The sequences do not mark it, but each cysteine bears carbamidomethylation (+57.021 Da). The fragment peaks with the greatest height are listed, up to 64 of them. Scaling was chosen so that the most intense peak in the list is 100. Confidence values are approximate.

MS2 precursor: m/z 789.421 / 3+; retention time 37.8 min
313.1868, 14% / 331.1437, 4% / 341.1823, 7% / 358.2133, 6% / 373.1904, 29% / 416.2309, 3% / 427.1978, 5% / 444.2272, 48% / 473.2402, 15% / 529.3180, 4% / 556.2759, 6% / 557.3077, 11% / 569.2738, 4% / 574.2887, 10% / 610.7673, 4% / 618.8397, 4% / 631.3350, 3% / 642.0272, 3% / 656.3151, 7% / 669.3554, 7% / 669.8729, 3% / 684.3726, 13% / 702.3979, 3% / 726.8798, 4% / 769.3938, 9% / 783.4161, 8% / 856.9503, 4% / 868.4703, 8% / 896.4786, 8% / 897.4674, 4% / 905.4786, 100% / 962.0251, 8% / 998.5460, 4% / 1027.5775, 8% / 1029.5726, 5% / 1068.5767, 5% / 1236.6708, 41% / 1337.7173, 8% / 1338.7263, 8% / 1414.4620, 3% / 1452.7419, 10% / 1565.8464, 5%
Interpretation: MIQAIPFLDTPASIVLSHQER 0.99
Molecular formula: C106H172N28O31S; Theoretical neutral mass: 2365.2464 Da; Intensity explained: 85%; Backbone bonds with an ion: 13 of 20; Species: Myxococcus xanthus; Measured neutral mass: 2365.241 Da; Specificity: one end was not made by the enzyme
Interpreted peaks:
int. IQA 313.1868
int. IPF 358.2133
b3 373.1904
a4 416.2309
b4-NH3 427.1978
b4 444.2272
int. PFLD 473.2402
a5 529.3180
b5 557.3077
y4 569.2738
int. PFLDT 574.2887
y11++ 618.8397
y5 656.3151
y12++ 669.3554
y13++ 726.8798
y6 769.3938
y14++ 783.4161
y15++ 856.9503
y7 868.4703
y16-H2O++ 896.4786
y16++ 905.4786
y17++ 962.0251
y9 1068.5767
y11 1236.6708
y12 1337.7173
y12 M+1 1338.7263
y13 1452.7419
y14 1565.8464

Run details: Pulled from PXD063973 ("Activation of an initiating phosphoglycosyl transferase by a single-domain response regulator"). The biological material was derived from Myxococcus xanthus DK 1622. Sample details: strain: DK1622 background; material: cells. The proteins underwent trypsin digestion. MS2 spectra: HCD, acquired on Orbitrap Exploris 480.